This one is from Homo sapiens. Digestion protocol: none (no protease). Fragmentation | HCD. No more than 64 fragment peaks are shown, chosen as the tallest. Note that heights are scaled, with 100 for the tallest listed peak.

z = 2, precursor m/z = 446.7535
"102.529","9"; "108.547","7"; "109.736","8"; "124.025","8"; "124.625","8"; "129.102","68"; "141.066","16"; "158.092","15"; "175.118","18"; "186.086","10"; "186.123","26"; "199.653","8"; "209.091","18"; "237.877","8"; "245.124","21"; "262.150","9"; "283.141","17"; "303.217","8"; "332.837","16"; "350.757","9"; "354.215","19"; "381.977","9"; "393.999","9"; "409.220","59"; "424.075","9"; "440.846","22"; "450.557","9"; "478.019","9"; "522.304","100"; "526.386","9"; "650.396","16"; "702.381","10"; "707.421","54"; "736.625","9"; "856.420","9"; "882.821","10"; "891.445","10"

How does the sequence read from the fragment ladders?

With m/z 446.7535 and charge 2+, the precursor has a neutral mass of 891.492 Da.

y series from the C-terminal end, starting value H2O + H+ (19.018):
y1 175.118: +156.100 = R
y2 262.150: +87.032 = S
y3 409.220: +147.070 = F
y4 522.304: +113.084 = L/I
y5 650.396: +128.092 = K
y6 707.421: +57.025 = G
Between the last y ion and the whole peptide (MH+): 185.08 = a gap, perhaps A + N, or G + Q

That gives [gap 185.08]GKLFSR; these steps do not settle the rest. Read L as L or I.

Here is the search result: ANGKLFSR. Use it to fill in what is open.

Gap 185.08 -> AN (185.080)
Calculated mass 891.493 Da; observed 891.492 Da.

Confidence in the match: very high
Assignments: 158.09 (a2) | 175.12 (y1) | 186.09 (b2) | 186.12 (int. GK) | 245.12 (y2-NH3) | 262.15 (y2) | 354.22 (y6++) | 409.22 (y3) | 522.30 (y4) | 650.40 (y5) | 707.42 (y6)